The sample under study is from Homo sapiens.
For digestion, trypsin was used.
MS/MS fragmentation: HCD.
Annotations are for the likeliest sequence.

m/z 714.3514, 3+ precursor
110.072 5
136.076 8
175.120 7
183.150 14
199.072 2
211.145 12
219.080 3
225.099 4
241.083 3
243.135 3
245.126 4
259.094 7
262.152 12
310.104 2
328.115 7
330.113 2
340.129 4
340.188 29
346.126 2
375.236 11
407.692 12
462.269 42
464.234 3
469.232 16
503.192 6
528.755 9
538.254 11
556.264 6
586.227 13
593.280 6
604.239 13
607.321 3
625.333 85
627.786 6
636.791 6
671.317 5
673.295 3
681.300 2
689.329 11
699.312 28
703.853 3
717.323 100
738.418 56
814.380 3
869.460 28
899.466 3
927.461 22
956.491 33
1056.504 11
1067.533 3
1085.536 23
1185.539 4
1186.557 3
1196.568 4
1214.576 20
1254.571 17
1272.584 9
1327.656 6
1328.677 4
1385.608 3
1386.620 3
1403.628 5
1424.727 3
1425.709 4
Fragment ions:
imm H: 110.07
imm Y: 136.08
y1: 175.12
internal LP-CO: 183.15
internal LP: 211.15
internal SM: 219.08
b2: 225.10
internal EE-H2O: 241.08
internal LE: 243.14
y2-NH3: 245.13
internal EE: 259.09
y2: 262.15
internal EES-H2O: 328.12
b3: 340.13
internal PLE: 340.19
internal EES: 346.13
y3: 375.24
b7^2: 407.69
y4: 462.27
b8^2: 464.23
internal PLEE: 469.23
b4: 503.19
b9^2: 528.76
internal PLEES: 556.26
b5-H2O: 586.23
b10^2: 593.28
b5: 604.24
y5-H2O: 607.32
y5: 625.33
b11-H2O^2: 627.79
b11^2: 636.79
a6: 689.33
b6-H2O: 699.31
y12-H2O^2: 703.85
b6: 717.32
y6: 738.42
b7: 814.38
y7: 869.46
a8: 899.47
b8: 927.46
y8: 956.49
b9: 1056.50
y9-H2O: 1067.53
y9: 1085.54
b10: 1185.54
y10-H2O: 1196.57
y10: 1214.58
b11-H2O: 1254.57
b11: 1272.58
y11: 1327.66
b12-H2O: 1385.61
b12-H2O 13C: 1386.62
b12: 1403.63
y12: 1424.73
Best hit: HSN[+0.9840]YTLPLEESMLYSISR
Probability: 99%
Modifications: deamidation on N3 | Theoretical neutral mass: 2140.0147 Da | Precursor error: +8.3 ppm | Intensity explained: 95% | Protein match: Glycoprotein integral membrane protein 1 (GINM1, Q9NU53) | Protein positions: 164-181 | Neutral mass: 2140.032 Da | Residues the ladder does not order: H1-S2